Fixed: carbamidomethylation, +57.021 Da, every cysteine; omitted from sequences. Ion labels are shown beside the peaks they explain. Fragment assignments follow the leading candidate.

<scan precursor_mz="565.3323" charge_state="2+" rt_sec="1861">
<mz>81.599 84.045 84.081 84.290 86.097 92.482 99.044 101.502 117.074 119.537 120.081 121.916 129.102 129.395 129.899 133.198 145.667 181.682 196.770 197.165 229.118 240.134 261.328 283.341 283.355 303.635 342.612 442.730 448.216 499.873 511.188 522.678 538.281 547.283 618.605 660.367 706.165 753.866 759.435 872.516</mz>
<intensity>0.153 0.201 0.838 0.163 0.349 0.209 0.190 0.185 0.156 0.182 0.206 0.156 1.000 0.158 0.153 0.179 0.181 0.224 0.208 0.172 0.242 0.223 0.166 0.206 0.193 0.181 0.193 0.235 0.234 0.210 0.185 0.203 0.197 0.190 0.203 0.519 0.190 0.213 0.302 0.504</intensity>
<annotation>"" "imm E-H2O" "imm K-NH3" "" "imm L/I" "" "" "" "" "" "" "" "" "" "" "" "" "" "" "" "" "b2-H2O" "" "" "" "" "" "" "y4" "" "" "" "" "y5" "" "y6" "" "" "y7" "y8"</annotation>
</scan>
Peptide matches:
1. KELVLVEGSR [99%]
Modified residues: none
Calculated monoisotopic mass: 1128.6503 Da
Precursor mass error: -0.2 ppm
Share of listed intensity explained: 33%
Backbone bonds with an ion: 5 of 9
Neutral mass: 1128.650 Da

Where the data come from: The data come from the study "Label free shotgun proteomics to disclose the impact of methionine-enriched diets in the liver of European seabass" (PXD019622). Taxon: Dicentrarchus labrax. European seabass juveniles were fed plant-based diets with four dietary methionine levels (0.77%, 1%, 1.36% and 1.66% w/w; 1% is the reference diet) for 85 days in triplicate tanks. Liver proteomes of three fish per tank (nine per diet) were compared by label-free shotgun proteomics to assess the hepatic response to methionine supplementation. Sample details: material: liver; time: 85 days of feeding. The proteins had been digested by trypsin. These spectra were measured on Q Exactive.